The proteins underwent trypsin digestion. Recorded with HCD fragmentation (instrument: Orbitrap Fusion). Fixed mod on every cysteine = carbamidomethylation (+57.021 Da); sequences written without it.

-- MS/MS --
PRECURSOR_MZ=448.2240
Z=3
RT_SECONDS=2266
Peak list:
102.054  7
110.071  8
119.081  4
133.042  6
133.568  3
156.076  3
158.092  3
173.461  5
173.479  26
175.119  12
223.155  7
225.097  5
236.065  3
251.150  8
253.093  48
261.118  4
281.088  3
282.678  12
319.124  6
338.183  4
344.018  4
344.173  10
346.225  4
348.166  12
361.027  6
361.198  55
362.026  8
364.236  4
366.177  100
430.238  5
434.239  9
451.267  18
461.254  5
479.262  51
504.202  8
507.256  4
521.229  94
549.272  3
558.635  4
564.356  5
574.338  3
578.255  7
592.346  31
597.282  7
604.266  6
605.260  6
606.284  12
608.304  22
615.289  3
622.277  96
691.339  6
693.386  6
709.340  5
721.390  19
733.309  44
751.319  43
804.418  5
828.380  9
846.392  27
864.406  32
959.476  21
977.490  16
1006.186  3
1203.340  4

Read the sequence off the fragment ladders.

The neutral mass of the precursor (m/z 448.2240, 3+) is 1341.650 Da.

For the y series, read from the C-terminus and start from water plus a proton (19.018):
y1 175.119: +156.101 = R
y2 361.198: +186.079 = W
y3 521.229: +160.031 = C(+57.02)
y4 622.277: +101.048 = T
y5 751.319: +129.042 = E
y6 864.406: +113.087 = L/I
y7 977.490: +113.084 = L/I
Between the last y ion and the whole peptide (MH+): 365.17 = an unread stretch

Take a proton (1.007) as the start and read the b series from the N-terminus:
b? 366.177: +365.170 = an unread stretch
b? 479.262: +113.085 = L/I
b? 592.346: +113.084 = L/I
b? 721.390: +129.044 = E

From these steps alone: [365.170 Da]LLETCWR. L stands for leucine or isoleucine, which have the same mass.

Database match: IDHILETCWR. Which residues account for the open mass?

The gap of 365.170 is IDH, calculated 365.170.
Peptide mass: 1341.650 Da (calculated).

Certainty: very strong
Identified fragments:
175.119 → y1 +R
361.198 → y2 +W
521.229 → y3 +C
261.118 → y3++
622.277 → y4 +T
751.319 → y5 +E
864.406 → y6 +L
977.490 → y7 +I
615.289 → y9++ +DH
366.177 → b3 +IDH
479.262 → b4 +I
592.346 → b5 +L
721.390 → b6 +E
158.092 → y1-NH3
344.173 → y2-NH3
504.202 → y3-NH3
604.266 → y4-H2O
733.309 → y5-H2O
846.392 → y6-H2O
959.476 → y7-H2O
606.284 → y9-H2O++
348.166 → b3-H2O
461.254 → b4-H2O
574.338 → b5-H2O
804.418 → b7-H2O
338.183 → a3
451.267 → a4
223.155 → int(HI-CO)
225.097 → int(DH-CO)
251.150 → int(HI)
253.093 → int(DH)
364.236 → int(HIL)
102.054 → imm E
110.071 → imm H
133.042 → imm C(cam)